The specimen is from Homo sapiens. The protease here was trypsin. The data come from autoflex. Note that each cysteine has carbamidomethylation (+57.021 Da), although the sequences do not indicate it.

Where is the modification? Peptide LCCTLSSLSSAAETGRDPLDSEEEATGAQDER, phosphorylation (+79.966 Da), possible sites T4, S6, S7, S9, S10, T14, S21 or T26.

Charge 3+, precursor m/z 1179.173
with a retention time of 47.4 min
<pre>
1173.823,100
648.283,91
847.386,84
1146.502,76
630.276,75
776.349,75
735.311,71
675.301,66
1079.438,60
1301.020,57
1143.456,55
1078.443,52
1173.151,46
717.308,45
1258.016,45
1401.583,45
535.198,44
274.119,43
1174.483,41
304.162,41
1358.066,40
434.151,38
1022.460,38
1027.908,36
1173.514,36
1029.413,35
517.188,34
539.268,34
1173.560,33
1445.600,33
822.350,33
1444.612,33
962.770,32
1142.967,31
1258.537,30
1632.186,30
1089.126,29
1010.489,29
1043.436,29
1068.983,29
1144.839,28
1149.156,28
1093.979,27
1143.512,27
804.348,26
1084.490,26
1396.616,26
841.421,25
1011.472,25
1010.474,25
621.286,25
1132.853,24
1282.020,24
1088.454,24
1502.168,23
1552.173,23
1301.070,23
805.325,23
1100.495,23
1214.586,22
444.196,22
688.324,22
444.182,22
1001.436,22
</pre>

The modification sits at S21, so the peptide is LCCTLSSLSSAAETGRDPLDS[Phospho]EEEATGAQDER. Looking at y7 at 776.349 and y8 at 847.386, the match is with S21, not with T26. Ion(s) b19++ at 1010.474 and y18++ at 1027.908: match for S21, no match for T14. On the basis of b19++ at 1010.474, y18++ at 1027.908 and y19++ at 1078.443, the site that fits is S21, not S10.

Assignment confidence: 95%
Labelled peaks: 274.119 = b2; 304.162 = y2; 434.151 = b3; 517.188 = b4-H2O; 535.198 = b4; 630.276 = b5-H2O; 648.283 = b5; 675.301 = y6; 717.308 = b6-H2O; 735.311 = b6; 776.349 = y7; 804.348 = b7-H2O; 822.350 = b7; 847.386 = y8; 1010.474 = b19++; 1022.460 = b9; 1027.908 = y18++; 1078.443 = y19++; 1088.454 = y10-NH3; 1093.979 = y20-H3PO4++; 1142.967 = y20++; 1146.502 = parent-H3PO4+++; 1173.151 = parent-H2O+++; 1301.020 = y24++; 1444.612 = y27++; 1632.186 = b31-H3PO4++